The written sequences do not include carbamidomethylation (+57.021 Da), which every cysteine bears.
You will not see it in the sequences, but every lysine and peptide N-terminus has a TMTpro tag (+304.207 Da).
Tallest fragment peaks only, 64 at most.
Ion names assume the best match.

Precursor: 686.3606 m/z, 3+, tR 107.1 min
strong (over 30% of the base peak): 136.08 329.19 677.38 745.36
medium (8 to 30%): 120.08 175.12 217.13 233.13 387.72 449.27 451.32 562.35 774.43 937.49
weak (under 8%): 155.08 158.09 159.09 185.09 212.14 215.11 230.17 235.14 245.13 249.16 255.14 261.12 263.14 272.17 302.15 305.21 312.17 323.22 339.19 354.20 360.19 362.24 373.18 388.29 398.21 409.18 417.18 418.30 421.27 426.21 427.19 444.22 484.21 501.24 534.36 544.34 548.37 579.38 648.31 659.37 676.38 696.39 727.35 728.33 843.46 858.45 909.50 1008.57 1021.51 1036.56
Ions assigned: 175.12 is y1 +R | 272.17 is y2 +P | 329.19 is y3 +G | 444.22 is y4 +N[Deamidated] | 501.24 is y5 +G | 648.31 is y6 +F | 745.36 is y7 +P | 373.18 is y7^2 | 858.45 is y8 +L | 1021.51 is y9 +Y | 362.24 is b1 +G | 449.27 is b2 +S | 562.35 is b3 +I | 677.38 is b4 +D | 774.43 is b5 +P | 937.49 is b6 +Y | 1036.56 is b7 +V | 158.09 is y1-NH3 | 255.14 is y2-NH3 | 312.17 is y3-NH3 | 426.21 is y4-H2O | 427.19 is y4-NH3 | 484.21 is y5-NH3 | 728.33 is y7-NH3 | 544.34 is b3-H2O | 659.37 is b4-H2O | 421.27 is a2 | 534.36 is a3 | 909.50 is a6 | 1008.57 is a7 | 155.08 is internal GP | 217.13 is internal PF-CO | 233.13 is internal PY-CO | 235.14 is internal YV-CO | 245.13 is internal PF | 261.12 is internal PY | 263.14 is internal YV | 302.15 is internal PFG | 360.19 is internal PYV | 417.18 is internal PFGN[Deamidated] | 120.08 is immonium F | 136.08 is immonium Y | 305.21 is cleaved tag
Plausible peptides:
* GSIDPYVYLPFGN[Deamidated]GPR (99%)
Elemental formula: C90[13C]7H142N20[15N]2O27 | Monoisotopic mass: 2056.0590 Da | Mass error: +0.5 ppm | Share of listed intensity explained: 85% | Bond coverage: 15 of 15 | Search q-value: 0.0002

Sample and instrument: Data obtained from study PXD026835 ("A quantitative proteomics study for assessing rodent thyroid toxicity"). Source organism: Rattus norvegicus. Recorded for this sample: strain: Wistar (RjHan:WI), male; material: liver; fraction: 1. Enzyme used for proteolysis: trypsin. Run on Q Exactive HF, fragmented with HCD.